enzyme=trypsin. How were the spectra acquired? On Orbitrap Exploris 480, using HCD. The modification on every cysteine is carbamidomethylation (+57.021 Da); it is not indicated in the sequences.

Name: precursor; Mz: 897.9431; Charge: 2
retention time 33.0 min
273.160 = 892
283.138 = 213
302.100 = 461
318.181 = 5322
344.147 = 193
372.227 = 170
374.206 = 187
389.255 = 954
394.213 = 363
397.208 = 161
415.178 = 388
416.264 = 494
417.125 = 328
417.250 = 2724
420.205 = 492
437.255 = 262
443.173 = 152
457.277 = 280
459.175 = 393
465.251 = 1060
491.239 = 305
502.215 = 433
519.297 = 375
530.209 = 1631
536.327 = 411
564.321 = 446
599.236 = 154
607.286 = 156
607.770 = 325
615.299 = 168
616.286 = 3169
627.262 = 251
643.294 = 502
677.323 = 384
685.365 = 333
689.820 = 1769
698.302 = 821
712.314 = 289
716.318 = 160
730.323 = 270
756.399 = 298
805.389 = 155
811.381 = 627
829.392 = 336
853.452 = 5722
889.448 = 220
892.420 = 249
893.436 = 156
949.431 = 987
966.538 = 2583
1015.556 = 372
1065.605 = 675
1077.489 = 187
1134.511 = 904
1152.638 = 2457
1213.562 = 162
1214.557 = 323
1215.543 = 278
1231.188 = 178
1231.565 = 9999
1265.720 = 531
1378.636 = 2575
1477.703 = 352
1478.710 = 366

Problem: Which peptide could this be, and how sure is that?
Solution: AVFVFPGQGSQWAGMGR
Match confidence: high, 99%

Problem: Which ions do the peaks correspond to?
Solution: {"420.205": "y4", "491.239": "y5", "677.323": "y6", "949.431": "y9", "1077.489": "y10", "1134.511": "y11", "1231.565": "y12", "616.286": "y12^2", "1378.636": "y13", "689.820": "y13^2", "1477.703": "y14", "318.181": "b3", "417.250": "b4", "564.321": "b5", "1213.562": "y12-H2O", "607.286": "y12-H2O^2", "607.770": "y12-NH3^2", "389.255": "a4", "536.327": "a5", "283.138": "internal-PGQ", "394.213": "internal-FVF", "1478.710": "y14+i"}
Apparently also in the isolation window: DIDDAISVLPAGPDGALR, charge 2, m/z 897.97; its peaks: b3 344.147, y4 416.264, b4 459.175, b5 530.209, b6 643.294, y7 685.365, b7 730.323, y8 756.399, b8 829.392, y9 853.452, y10 966.538, y11 1065.605, y12 1152.638, y13 1265.720